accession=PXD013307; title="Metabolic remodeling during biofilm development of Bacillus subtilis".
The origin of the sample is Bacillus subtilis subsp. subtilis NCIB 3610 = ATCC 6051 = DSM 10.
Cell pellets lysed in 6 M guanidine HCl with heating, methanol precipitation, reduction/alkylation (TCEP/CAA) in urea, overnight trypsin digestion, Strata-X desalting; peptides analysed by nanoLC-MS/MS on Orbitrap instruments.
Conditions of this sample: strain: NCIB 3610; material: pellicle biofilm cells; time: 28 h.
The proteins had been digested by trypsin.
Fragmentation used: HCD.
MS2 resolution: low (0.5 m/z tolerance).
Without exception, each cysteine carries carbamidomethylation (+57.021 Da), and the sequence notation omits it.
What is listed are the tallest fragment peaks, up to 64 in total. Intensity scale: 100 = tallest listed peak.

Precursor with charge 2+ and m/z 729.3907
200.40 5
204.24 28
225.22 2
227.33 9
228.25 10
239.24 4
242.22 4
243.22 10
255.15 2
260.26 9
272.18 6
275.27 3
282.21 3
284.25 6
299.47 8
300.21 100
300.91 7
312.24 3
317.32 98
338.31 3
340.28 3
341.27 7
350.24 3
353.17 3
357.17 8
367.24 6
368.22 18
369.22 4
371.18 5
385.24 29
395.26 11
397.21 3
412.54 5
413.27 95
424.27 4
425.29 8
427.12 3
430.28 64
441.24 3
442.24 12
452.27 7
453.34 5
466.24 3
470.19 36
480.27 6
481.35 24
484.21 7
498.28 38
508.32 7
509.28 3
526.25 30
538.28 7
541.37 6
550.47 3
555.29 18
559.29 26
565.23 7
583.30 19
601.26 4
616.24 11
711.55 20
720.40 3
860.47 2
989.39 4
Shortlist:
* NIIQHEVDSFKK (prob. 90%)
Molecular formula: C65H104N18O20
Error: -0.4 ppm
Share of listed intensity explained: 10%
Cleavages seen: 5 of 11
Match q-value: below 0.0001
Protein: Uncharacterized protein (zpcQ, S5DTN8)
Position in protein: 121-132
Order taken from the database: N1-I2, H5-E6, V7-F10
Interpreted peaks:
200.40 5 unknown
204.24 28 unknown
225.22 2 unknown
227.33 9 unknown
228.25 10 b(2)
239.24 4 unknown
242.22 4 unknown
243.22 10 unknown
255.15 2 unknown
260.26 9 unknown
272.18 6 unknown
275.27 3 y(2)
282.21 3 unknown
284.25 6 unknown
299.47 8 unknown
300.21 100 unknown
300.91 7 unknown
312.24 3 unknown
317.32 98 unknown
338.31 3 unknown
340.28 3 unknown
341.27 7 b(3)
350.24 3 unknown
353.17 3 unknown
357.17 8 unknown
367.24 6 unknown
368.22 18 b(6) 2+
369.22 4 unknown
371.18 5 unknown
385.24 29 unknown
395.26 11 unknown
397.21 3 unknown
412.54 5 unknown
413.27 95 unknown
424.27 4 unknown
425.29 8 unknown
427.12 3 unknown
430.28 64 unknown
441.24 3 a(4)
442.24 12 unknown
452.27 7 b(4)-NH3
453.34 5 unknown
466.24 3 unknown
470.19 36 unknown
480.27 6 unknown
481.35 24 unknown
484.21 7 unknown
498.28 38 unknown
508.32 7 unknown
509.28 3 unknown
526.25 30 unknown
538.28 7 unknown
541.37 6 unknown
550.47 3 unknown
555.29 18 unknown
559.29 26 y(9) 2+
565.23 7 unknown
583.30 19 unknown
601.26 4 unknown
616.24 11 y(10) 2+
711.55 20 unknown
720.40 3 unknown
860.47 2 unknown
989.39 4 y(8)